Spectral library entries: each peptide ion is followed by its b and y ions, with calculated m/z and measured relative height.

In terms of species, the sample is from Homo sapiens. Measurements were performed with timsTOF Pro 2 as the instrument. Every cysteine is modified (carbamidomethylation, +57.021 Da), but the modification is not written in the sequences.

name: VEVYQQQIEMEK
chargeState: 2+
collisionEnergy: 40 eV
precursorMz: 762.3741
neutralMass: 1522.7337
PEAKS
Peak: 1424.673 / 155 y11
Peak: 1295.630 / 327 y10
Peak: 1248.593 / 482 b10
Peak: 1196.562 / 474 y9
Peak: 1117.552 / 500 b9
Peak: 1033.498 / 698 y8
Peak: 988.510 / 491 b8
Peak: 905.440 / 233 y7
Peak: 875.426 / 370 b7
Peak: 777.381 / 362 y6
Peak: 747.367 / 362 b6
Peak: 649.323 / 551 y5
Peak: 619.309 / 758 b5
Peak: 536.238 / 551 y4
Peak: 491.250 / 913 b4
Peak: 407.196 / 620 y3
Peak: 328.187 / 999 b3
//

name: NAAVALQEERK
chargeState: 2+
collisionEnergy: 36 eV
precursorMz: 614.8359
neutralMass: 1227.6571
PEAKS
Peak: 1043.584 / 769 y9
Peak: 972.547 / 517 y8
Peak: 873.479 / 861 y7
Peak: 802.442 / 689 y6
Peak: 689.358 / 815 y5
Peak: 668.373 / 999 b7
Peak: 427.230 / 827 b5
Peak: 356.193 / 884 b4
//

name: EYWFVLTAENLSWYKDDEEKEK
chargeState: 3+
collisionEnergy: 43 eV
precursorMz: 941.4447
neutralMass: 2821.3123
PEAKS
Peak: 1265.610 / 587 y20++
Peak: 1172.571 / 570 y19++
Peak: 1099.037 / 683 y18++
Peak: 1049.502 / 605 y17++
Peak: 1020.484 / 438 y8
Peak: 992.960 / 570 y16++
Peak: 942.437 / 622 y15++
Peak: 892.389 / 614 y7
Peak: 842.397 / 780 y13++
Peak: 838.413 / 806 b6
Peak: 725.329 / 587 b5
Peak: 626.261 / 999 b4
Peak: 479.193 / 587 b3
//

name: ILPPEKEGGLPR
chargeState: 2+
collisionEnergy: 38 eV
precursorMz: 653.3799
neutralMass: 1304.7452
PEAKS
Peak: 1131.641 / 180 b11
Peak: 1079.584 / 680 y10
Peak: 982.532 / 495 y9
Peak: 885.479 / 254 y8
Peak: 756.436 / 342 y7
Peak: 628.341 / 999 y6
Peak: 499.299 / 310 y5
Peak: 442.277 / 356 y4
//

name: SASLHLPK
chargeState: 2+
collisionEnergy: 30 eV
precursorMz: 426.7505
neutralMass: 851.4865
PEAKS
Peak: 765.462 / 257 y7
Peak: 694.425 / 999 y6
Peak: 609.336 / 742 b6
Peak: 607.393 / 213 y5
Peak: 496.251 / 426 b5
Peak: 494.309 / 431 y4
Peak: 357.250 / 120 y3
Peak: 244.166 / 595 y2
//

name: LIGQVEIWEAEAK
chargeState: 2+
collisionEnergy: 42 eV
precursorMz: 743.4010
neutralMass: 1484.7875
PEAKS
Peak: 1259.627 / 859 y11
Peak: 1202.605 / 356 y10
Peak: 1074.547 / 527 y9
Peak: 1068.572 / 77 b9
Peak: 975.478 / 759 y8
Peak: 939.530 / 960 b8
Peak: 846.436 / 643 y7
Peak: 753.451 / 349 b7
Peak: 733.352 / 999 y6
Peak: 640.366 / 217 b6
Peak: 547.272 / 364 y5
Peak: 511.324 / 287 b5
Peak: 418.230 / 488 y4
Peak: 412.255 / 565 b4
Peak: 284.197 / 643 b3
Peak: 227.175 / 542 b2
//

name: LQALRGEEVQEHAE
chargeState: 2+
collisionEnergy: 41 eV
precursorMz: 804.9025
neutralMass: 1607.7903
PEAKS
Peak: 1253.648 / 690 b11
Peak: 1124.606 / 495 b10
Peak: 1027.433 / 495 y9
Peak: 996.547 / 336 b9
Peak: 897.479 / 999 b8
Peak: 841.369 / 336 y7
Peak: 768.436 / 521 b7
Peak: 712.326 / 583 y6
Peak: 613.258 / 318 y5
Peak: 485.199 / 416 y4
Peak: 356.156 / 477 y3
//

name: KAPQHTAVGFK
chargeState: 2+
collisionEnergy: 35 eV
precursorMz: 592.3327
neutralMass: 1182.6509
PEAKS
Peak: 1055.563 / 504 y10
Peak: 984.526 / 999 y9
Peak: 890.484 / 211 b9
Peak: 887.473 / 953 y8
Peak: 833.463 / 367 b8
Peak: 759.415 / 165 y7
Peak: 734.394 / 367 b7
Peak: 622.356 / 504 y6
Peak: 521.308 / 678 y5
Peak: 450.271 / 192 y4
Peak: 294.181 / 541 y2
//

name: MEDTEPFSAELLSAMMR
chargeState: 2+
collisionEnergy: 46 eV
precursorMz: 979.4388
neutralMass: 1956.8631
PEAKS
Peak: 1352.670 / 128 y12
Peak: 1255.617 / 781 y11
Peak: 1021.517 / 986 y9
Peak: 1008.398 / 577 b9
Peak: 950.480 / 679 y8
Peak: 708.353 / 730 y6
Peak: 606.208 / 999 b5
Peak: 477.165 / 500 b4
//

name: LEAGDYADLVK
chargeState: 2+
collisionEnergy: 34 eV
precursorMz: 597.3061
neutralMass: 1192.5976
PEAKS
Peak: 1080.521 / 416 y10
Peak: 951.478 / 644 y9
Peak: 880.441 / 999 y8
Peak: 823.420 / 670 y7
Peak: 708.393 / 811 y6
Peak: 649.283 / 248 b6
Peak: 545.329 / 409 y5
Peak: 474.292 / 557 y4
Peak: 359.265 / 550 y3
Peak: 314.171 / 691 b3
Peak: 246.181 / 382 y2
Peak: 243.134 / 409 b2
//

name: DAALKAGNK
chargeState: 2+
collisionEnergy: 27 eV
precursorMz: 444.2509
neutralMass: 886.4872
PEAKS
Peak: 630.393 / 792 y6
Peak: 517.309 / 884 y5
Peak: 499.287 / 666 b5
Peak: 389.214 / 999 y4
Peak: 258.108 / 781 b3
//

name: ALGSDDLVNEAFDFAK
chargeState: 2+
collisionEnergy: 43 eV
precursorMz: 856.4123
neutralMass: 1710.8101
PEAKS
Peak: 1527.696 / 133 y14
Peak: 1383.643 / 261 y12
Peak: 1347.606 / 220 b13
Peak: 1268.616 / 41 y11
Peak: 1232.579 / 112 b12
Peak: 1153.589 / 249 y10
Peak: 1085.511 / 249 b11
Peak: 1040.505 / 170 y9
Peak: 1014.474 / 91 b10
Peak: 941.436 / 999 y8
Peak: 885.431 / 365 b9
Peak: 827.393 / 373 y7
Peak: 771.388 / 232 b8
Peak: 698.351 / 469 y6
Peak: 672.320 / 307 b7
Peak: 627.314 / 332 y5
Peak: 559.236 / 336 b6
Peak: 480.245 / 340 y4
Peak: 444.209 / 174 b5
Peak: 365.218 / 75 y3
Peak: 329.182 / 249 b4
Peak: 242.150 / 639 b3
Peak: 218.150 / 257 y2
Peak: 185.128 / 340 b2
//

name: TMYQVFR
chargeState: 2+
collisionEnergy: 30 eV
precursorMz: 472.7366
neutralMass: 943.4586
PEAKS
Peak: 843.418 / 500 y6
Peak: 712.378 / 999 y5
Peak: 549.314 / 348 y4
Peak: 421.256 / 394 y3
Peak: 322.187 / 302 y2
//

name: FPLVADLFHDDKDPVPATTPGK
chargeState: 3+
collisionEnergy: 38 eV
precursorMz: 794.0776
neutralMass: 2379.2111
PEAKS
Peak: 1477.728 / 491 y14
Peak: 1270.610 / 145 b11
Peak: 1225.642 / 516 y12
Peak: 1117.560 / 314 b21++
Peak: 1117.079 / 370 y21++
Peak: 1068.552 / 516 y20++
Peak: 1040.556 / 459 b9
Peak: 1040.523 / 919 b19++
Peak: 1012.010 / 644 y19++
Peak: 989.999 / 451 b18++
Peak: 982.520 / 354 y10
Peak: 962.476 / 991 y18++
Peak: 939.475 / 500 b17++
Peak: 926.957 / 790 y17++
Peak: 903.497 / 637 b8
Peak: 869.444 / 516 y16++
Peak: 867.493 / 717 y9
Peak: 855.430 / 556 b15++
Peak: 812.902 / 588 y15++
Peak: 805.896 / 926 b14++
Peak: 757.370 / 620 b13++
Peak: 756.429 / 733 b7
Peak: 739.368 / 419 y14++
Peak: 699.856 / 999 b12++
Peak: 671.372 / 902 y7
Peak: 528.318 / 475 b5
Peak: 503.282 / 758 y5
Peak: 457.281 / 862 b4
Peak: 434.250 / 765 y9++
Peak: 402.235 / 733 y4
Peak: 358.213 / 427 b3
Peak: 301.187 / 387 y3
//